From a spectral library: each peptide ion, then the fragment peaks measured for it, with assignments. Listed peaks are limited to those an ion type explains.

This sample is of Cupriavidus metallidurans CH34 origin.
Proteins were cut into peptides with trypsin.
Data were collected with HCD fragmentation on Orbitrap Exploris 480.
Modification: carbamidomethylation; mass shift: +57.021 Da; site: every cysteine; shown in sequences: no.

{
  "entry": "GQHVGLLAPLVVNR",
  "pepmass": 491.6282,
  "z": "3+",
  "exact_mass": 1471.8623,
  "peaks": [[776.445, 0.142, "b8"], [705.399, 0.330, "b7"], [697.438, 0.739, "y6"], [600.384, 0.497, "y5"], [592.325, 0.393, "b6"], [487.299, 1.000, "y4"], [388.230, 0.339, "y3"], [371.202, 0.147, "y3-NH3"], [349.222, 0.281, "y6 2+"], [323.147, 0.178, "b3"], [175.119, 0.949, "y1"], [158.092, 0.197, "a2"]]
}
P(correct): 99%

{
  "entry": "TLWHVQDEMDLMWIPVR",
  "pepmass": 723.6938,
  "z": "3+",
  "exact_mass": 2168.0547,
  "peaks": [[1499.668, 0.047, "b12"], [1368.625, 0.146, "b11"], [1255.538, 0.362, "b10"], [1140.522, 0.046, "b9"], [1029.553, 0.108, "y8"], [1009.470, 0.235, "b8"], [914.527, 0.138, "y7"], [880.427, 0.121, "b7"], [801.443, 0.446, "y6"], [765.407, 0.117, "b6"], [670.403, 1.000, "y5"], [637.345, 0.210, "b5"], [628.277, 0.050, "b10 2+"], [538.276, 0.179, "b4"], [510.283, 0.055, "a4"], [505.243, 0.053, "b8 2+"], [484.324, 0.444, "y4"], [467.302, 0.043, "y4-NH3"], [423.215, 0.057, "WHV internal"], [371.240, 0.719, "y3"], [354.214, 0.250, "y3-NH3"], [324.147, 0.073, "WH internal"], [318.127, 0.088, "MW internal"], [290.133, 0.056, "MW-CO internal"], [247.075, 0.077, "MD internal"], [245.077, 0.064, "DE internal"], [237.134, 0.057, "HV internal"], [229.120, 0.047, "DL internal"], [215.139, 0.114, "b2"], [211.144, 0.088, "IP internal"], [201.123, 0.152, "DL-CO internal"], [197.128, 0.091, "b2-H2O"], [187.144, 0.316, "a2"], [186.124, 0.068, "y3 2+"], [183.149, 0.143, "IP-CO internal"], [175.119, 0.295, "y1"], [159.092, 0.562, "imm(W)"]]
}
P(correct): 99%

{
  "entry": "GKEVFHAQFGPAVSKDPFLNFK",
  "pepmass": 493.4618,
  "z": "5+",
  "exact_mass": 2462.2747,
  "peaks": [[1095.571, 0.161, "y9"], [897.462, 0.145, "b8"], [880.455, 0.291, "y7"], [765.427, 0.708, "y6"], [748.400, 0.130, "y6-NH3"], [698.359, 0.175, "b6"], [635.320, 0.169, "b12 2+"], [633.345, 0.245, "y11 2+"], [551.278, 0.670, "b10 2+"], [548.798, 0.223, "y9 2+ iso1"], [548.294, 0.217, "y9 2+"], [522.769, 0.198, "b9 2+"], [521.309, 1.000, "y4"], [503.296, 0.130, "y4-H2O"], [472.254, 0.174, "PFLN internal"], [449.231, 0.485, "b8 2+"], [440.720, 0.214, "b8-NH3 2+"], [408.227, 0.617, "y3"], [391.196, 0.143, "y3-NH3"], [385.204, 0.149, "b7 2+"], [360.155, 0.122, "DPF internal"], [331.163, 0.272, "SKD internal"], [294.180, 0.733, "y2"], [245.128, 0.137, "PF internal"], [228.134, 0.178, "LN internal"], [226.120, 0.232, "GPA internal"], [216.134, 0.458, "SK internal"], [200.103, 0.326, "AQ internal"], [187.107, 0.127, "VS internal"], [186.123, 0.365, "b2"], [171.113, 0.176, "AV internal"]]
}
P(correct): 99%

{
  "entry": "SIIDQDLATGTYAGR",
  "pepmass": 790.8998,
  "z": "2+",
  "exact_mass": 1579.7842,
  "peaks": [[1380.668, 0.235, "y13"], [1267.592, 0.646, "y12"], [1152.565, 0.309, "y11"], [1135.543, 0.162, "y11-NH3"], [1024.505, 0.478, "y10"], [909.478, 0.555, "y9"], [796.394, 0.722, "y8"], [725.358, 0.544, "y7"], [624.310, 0.332, "y6"], [567.289, 0.102, "y5"], [472.204, 0.212, "IDQD internal"], [466.241, 0.114, "y4"], [359.118, 0.186, "DQD internal"], [357.177, 0.115, "IDQ internal"], [314.207, 0.075, "b3"], [303.177, 0.096, "y3"], [300.158, 0.118, "DLA internal"], [244.094, 0.166, "DQ internal"], [232.141, 0.086, "y2"], [229.118, 0.146, "ID internal"], [201.123, 0.729, "b2"], [175.119, 0.265, "y1"], [173.128, 1.000, "a2"]]
}
P(correct): 99%